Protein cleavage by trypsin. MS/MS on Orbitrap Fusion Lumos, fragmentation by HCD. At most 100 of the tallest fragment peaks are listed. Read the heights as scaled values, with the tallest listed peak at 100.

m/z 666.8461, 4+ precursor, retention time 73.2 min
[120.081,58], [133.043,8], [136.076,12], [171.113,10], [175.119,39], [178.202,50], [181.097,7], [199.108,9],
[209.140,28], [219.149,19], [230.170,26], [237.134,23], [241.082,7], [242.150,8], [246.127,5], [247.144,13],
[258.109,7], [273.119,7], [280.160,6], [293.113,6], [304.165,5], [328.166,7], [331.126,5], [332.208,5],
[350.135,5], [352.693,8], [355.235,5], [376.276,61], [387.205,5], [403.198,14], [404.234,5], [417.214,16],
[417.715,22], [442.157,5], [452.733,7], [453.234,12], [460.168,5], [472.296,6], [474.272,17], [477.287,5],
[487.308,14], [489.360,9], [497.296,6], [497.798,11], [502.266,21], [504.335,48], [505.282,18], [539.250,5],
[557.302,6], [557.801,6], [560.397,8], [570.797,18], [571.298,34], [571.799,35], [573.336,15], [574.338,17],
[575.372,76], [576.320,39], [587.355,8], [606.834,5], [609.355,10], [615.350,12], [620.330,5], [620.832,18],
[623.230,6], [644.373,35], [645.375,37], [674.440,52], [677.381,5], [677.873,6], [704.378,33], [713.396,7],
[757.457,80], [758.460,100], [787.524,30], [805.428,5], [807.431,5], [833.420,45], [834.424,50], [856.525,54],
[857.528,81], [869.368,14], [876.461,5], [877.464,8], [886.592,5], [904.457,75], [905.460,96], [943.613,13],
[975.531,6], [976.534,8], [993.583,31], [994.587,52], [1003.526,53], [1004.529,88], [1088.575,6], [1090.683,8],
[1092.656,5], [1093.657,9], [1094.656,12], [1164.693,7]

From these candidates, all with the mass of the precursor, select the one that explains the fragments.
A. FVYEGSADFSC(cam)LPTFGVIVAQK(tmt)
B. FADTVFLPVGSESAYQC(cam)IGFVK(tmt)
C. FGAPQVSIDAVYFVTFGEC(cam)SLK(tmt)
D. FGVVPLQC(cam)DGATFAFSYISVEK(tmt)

FVYEGSADFSC(cam)LPTFGVIVAQK(tmt), listed as A. A count of matched b and y ions gives 11 for A, 1 for B, 2 for C and 2 for D.

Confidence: firm, 99%
What each peak is:
* 120.081 = immonium F
* 133.043 = immonium C(cam)
* 136.076 = immonium Y
* 219.149 = a2
* 230.170 = intact tag
* 247.144 = b2
* 304.165 = internal-FGV
* 331.126 = internal-GSAD
* 350.135 = internal-YEG
* 376.276 = y1
* 403.198 = internal-PTFG
* 487.308 = y2-NH3
* 502.266 = internal-PTFGV
* 504.335 = y2
* 539.250 = b4
* 575.372 = y3
* 615.350 = internal-PTFGVI
* 674.440 = y4
* 787.524 = y5
* 869.368 = b8
* 886.592 = y6
* 943.613 = y7
* 1090.683 = y8